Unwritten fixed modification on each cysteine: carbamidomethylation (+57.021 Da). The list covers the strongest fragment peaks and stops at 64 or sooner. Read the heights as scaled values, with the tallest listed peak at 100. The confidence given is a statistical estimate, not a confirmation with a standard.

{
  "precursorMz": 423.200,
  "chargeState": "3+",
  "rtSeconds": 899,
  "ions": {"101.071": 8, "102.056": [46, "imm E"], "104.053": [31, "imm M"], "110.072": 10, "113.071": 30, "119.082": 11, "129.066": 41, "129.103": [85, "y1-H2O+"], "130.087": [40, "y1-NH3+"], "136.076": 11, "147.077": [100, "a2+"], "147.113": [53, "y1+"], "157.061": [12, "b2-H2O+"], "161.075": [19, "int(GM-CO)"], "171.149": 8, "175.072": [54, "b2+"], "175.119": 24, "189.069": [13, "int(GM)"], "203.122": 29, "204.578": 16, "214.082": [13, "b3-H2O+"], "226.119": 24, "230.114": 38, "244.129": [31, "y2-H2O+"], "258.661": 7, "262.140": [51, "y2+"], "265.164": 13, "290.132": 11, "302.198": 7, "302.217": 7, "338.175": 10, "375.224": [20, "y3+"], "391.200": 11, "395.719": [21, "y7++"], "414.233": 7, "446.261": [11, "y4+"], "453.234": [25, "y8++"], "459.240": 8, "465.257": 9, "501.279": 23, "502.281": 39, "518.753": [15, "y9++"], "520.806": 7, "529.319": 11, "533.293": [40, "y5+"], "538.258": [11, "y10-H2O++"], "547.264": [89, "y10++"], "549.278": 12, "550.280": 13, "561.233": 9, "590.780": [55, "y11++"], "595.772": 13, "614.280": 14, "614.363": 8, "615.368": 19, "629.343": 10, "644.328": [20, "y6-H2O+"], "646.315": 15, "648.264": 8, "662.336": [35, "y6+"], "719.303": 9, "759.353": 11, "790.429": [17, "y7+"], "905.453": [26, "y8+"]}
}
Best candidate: SSGMDKESALDK
Confidence: 99%
Modified residues: none; Formula: C50H86N14O22S; Theoretical neutral mass: 1266.5762 Da; Share of listed intensity explained: 62%; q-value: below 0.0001; Protein: Zinc finger protein 148 (ZNF148, Q9UQR1); Taxon: Homo sapiens

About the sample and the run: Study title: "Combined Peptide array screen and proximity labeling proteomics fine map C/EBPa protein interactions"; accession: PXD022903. Species: Homo sapiens. Recorded for this sample: strain: NB4; material: cells; extract: neutravidin pulldown of biotinylated proteins; method: BioID, label-free DDA, Q Exactive HF-X. Enzyme used for proteolysis: trypsin. Fragmentation was carried out by HCD.